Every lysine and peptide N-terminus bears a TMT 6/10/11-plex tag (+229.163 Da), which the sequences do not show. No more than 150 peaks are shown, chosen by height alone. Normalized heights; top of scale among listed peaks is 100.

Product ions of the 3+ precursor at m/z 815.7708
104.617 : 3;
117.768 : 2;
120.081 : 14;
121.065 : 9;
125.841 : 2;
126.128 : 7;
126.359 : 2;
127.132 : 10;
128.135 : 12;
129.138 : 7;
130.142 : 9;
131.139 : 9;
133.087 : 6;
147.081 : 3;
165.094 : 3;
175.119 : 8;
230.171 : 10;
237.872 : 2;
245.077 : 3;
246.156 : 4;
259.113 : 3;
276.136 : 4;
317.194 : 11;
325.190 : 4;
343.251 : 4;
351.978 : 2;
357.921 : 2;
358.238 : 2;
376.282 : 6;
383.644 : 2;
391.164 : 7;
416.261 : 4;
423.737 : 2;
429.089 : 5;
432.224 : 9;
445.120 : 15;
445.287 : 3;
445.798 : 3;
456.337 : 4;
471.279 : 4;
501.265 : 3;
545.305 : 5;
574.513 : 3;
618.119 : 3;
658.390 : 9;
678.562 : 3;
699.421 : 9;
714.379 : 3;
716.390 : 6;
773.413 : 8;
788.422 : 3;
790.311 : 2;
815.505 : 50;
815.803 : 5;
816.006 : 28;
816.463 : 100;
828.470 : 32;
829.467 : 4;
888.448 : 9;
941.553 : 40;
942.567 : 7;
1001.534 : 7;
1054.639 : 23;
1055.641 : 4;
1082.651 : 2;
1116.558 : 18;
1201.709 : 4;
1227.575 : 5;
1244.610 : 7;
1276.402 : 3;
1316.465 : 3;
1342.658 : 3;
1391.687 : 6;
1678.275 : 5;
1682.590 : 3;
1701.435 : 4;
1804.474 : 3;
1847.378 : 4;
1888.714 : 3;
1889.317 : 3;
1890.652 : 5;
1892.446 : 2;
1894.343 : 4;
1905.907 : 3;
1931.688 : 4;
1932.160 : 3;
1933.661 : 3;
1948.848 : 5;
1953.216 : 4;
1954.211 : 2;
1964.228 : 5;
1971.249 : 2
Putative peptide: IIGADELIFQDLDDLIDAAR
Confidence: probable, 90%
Mods: only the fixed ones | Molecular formula: C106[13C]4H178N25[15N]O36 | Monoisotopic mass: 2444.3002 Da | Precursor mass error: -3.9 ppm | Matched intensity: 46% | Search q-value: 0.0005 | Order not fixed by the main ion series: G3-D5
Peak assignments: 175.12 -> y1, 246.16 -> y2, 317.19 -> y3, 432.22 -> y4, 545.31 -> y5, 658.39 -> y6, 773.41 -> y7, 888.45 -> y8, 1001.53 -> y9, 501.27 -> y9²⁺, 1116.56 -> y10, 1244.61 -> y11, 1391.69 -> y12, 343.25 -> b1, 456.34 -> b2, 699.42 -> b5, 828.47 -> b6, 941.55 -> b7, 1054.64 -> b8, 1201.71 -> b9, 1227.58 -> y11-NH3, 245.08 -> int DE, 276.14 -> int FQ, 391.16 -> int FQD, 120.08 -> F immonium, 230.17 -> tag ion, 126.13 -> tag reporter, 127.13 -> tag reporter, 128.14 -> tag reporter, 129.14 -> tag reporter, 130.14 -> tag reporter, 131.14 -> tag reporter, 829.47 -> b6+i, 1055.64 -> b8+i

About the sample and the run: The peptides result from digestion with trypsin. The technique used to fragment the peptides was HCD.